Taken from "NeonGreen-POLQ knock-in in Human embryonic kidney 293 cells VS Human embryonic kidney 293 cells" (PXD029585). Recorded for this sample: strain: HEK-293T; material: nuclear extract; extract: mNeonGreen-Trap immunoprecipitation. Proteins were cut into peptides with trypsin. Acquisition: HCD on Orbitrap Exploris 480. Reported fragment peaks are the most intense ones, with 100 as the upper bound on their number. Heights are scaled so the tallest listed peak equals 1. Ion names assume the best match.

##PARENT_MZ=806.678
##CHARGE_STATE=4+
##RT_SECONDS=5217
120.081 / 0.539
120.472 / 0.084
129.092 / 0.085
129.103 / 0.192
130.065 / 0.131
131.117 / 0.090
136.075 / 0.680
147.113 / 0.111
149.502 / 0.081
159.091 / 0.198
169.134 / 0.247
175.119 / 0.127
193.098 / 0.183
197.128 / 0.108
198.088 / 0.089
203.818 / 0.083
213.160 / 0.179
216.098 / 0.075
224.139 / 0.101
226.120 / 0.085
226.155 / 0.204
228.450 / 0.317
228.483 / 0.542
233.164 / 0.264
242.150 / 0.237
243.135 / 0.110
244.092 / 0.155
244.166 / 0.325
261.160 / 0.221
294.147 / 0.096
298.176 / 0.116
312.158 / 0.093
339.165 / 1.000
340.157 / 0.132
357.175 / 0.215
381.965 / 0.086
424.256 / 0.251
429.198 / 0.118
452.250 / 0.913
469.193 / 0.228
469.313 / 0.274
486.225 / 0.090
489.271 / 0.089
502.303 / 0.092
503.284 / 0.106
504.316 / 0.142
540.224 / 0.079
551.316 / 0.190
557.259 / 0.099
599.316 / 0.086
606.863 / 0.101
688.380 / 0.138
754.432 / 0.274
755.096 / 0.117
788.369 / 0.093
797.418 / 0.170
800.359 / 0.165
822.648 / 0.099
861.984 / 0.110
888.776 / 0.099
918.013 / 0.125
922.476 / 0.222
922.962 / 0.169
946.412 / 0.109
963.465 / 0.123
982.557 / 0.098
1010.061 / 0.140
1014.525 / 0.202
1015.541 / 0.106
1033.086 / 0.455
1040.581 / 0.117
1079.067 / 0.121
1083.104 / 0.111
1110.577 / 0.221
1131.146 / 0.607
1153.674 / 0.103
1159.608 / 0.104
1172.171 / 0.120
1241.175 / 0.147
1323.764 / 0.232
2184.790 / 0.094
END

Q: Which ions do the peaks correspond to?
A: {"immonium F": 120.081, "y1-H2O": 129.103, "immonium Y": 136.075, "y1": 147.113, "immonium W": 159.091, "internal-PV-CO": 169.134, "internal-PV": 197.128, "a2": 216.098, "y2-H2O": 226.155, "internal-LQ": 242.150, "internal-LE": 243.135, "b2": 244.092, "y2": 244.166, "internal-PVT": 298.176, "b3-H2O": 339.165, "b3": 357.175, "internal-DLEA": 429.198, "b4-NH3": 469.193, "y4": 469.313, "b4": 486.225, "b5-NH3": 540.224, "b5": 557.259, "y20+++": 754.432, "b7": 800.359, "y15++": 861.984, "y17++": 982.557, "y18++": 1033.086, "y9": 1040.581, "y20++": 1131.146, "y10": 1153.674, "y22++": 1241.175, "y12": 1323.764}

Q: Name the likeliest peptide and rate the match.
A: QDLEAWGYPVTLQVYHGLLSFTVHPKPK
Confidence: confident

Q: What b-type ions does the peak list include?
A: b2, b3, b4, b5 and b7.